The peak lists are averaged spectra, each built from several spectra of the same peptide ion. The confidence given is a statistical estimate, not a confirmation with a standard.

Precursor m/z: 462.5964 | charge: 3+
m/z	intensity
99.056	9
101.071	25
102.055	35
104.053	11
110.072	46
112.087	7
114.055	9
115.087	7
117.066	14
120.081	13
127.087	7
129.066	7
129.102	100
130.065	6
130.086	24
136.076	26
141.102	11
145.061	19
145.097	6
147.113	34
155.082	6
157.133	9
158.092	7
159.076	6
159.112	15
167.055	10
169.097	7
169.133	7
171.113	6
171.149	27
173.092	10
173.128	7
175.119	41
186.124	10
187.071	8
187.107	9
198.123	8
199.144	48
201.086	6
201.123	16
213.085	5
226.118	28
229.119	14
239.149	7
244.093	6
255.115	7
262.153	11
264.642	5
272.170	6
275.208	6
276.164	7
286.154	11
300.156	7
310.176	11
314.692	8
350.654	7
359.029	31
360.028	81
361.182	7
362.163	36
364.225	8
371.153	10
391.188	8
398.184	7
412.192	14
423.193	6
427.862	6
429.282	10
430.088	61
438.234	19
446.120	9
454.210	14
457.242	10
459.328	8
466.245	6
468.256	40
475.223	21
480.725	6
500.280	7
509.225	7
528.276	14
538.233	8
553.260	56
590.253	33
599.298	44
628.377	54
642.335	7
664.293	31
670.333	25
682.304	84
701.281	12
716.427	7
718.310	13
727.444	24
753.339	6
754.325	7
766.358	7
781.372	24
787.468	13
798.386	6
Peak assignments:
147.113: y1+
275.208: y2+
459.328: y4+
716.427: y6+
787.468: y7+
457.242: b4+
229.119: b4++
528.276: b5+
264.642: b5++
599.298: b6+
300.156: b6++
670.333: b7+
129.102: y1-H2O+
130.086: y1-NH3+
781.372: b8-H2O+
391.188: b8-H2O++
500.280: a5+
101.071: immonium Q
102.055: immonium E
Suggested sequence: KAEQAAAEQALKK
Confidence: strong
Other possibilities: -
Mods: none | Elemental formula: C59H104N18O20 | Cleavages seen: 7 of 12 | Order taken from the database: K1-Q4, E8-Q9, A10-L11

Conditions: Sampled organism(s): Escherichia coli. Peptides were fragmented with HCD.